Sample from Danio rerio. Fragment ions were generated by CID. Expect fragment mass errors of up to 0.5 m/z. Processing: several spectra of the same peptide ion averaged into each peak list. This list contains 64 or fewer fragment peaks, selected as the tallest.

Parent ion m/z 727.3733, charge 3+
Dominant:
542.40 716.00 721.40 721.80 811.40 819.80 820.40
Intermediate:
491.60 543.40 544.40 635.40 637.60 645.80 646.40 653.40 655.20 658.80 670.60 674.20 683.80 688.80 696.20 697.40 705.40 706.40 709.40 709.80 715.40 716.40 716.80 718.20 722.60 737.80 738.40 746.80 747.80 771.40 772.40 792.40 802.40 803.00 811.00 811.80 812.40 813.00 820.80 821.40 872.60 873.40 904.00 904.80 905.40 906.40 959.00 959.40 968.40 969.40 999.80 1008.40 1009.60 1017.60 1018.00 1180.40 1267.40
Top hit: GSVKPAGGPGGGGGGSQTTQPAQVK
Reliability: secure, 99%
Mods: none; Backbone bonds with an ion: 10 of 24; Stretches of unproven order: G1-G7, G8-P9, G12-S16, P21-A22, Q23-V24
Peak annotations: y5 = 542.40 | p-H2O 3+ = 721.40 | b20 2+ = 819.80 | y5 isotope = 543.40 | y16 2+ = 715.40 | y8 = 872.60 | y7 = 771.40 | b24 2+ = 1017.60 | y6-NH3 = 653.40 | b17 2+ = 655.20 | y14 2+ = 658.80 | y8 isotope = 873.40 | y6 = 670.60 | b18 2+ = 705.40 | b22 2+ = 904.00 | y18 2+ = 792.40 | b16 = 1180.40